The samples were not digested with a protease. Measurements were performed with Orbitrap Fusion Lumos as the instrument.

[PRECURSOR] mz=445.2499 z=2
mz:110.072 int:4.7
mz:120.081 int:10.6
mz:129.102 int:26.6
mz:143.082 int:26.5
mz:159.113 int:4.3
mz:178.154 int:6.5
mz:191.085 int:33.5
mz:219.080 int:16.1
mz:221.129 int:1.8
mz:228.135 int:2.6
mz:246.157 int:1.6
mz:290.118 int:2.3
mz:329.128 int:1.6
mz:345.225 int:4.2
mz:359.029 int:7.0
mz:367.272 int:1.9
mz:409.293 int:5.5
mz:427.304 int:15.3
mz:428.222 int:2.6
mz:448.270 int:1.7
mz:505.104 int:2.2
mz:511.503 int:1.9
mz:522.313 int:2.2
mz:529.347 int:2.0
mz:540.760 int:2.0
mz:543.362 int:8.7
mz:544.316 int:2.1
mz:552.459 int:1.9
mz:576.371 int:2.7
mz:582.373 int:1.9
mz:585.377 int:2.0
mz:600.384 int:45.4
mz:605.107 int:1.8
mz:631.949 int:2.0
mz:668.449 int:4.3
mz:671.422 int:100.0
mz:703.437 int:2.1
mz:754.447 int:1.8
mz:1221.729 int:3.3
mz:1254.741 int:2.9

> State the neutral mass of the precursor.
888.485 Da; that is (m/z − 1.00728) times 2.

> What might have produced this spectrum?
{"SMAGVVVRA": "99%"}

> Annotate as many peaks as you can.
191.085 a2; 219.080 b2; 228.135 internal AGV; 246.157 y2; 290.118 b3; 329.128 b4-H2O; 345.225 y3; 543.362 y5; 600.384 y6; 671.422 y7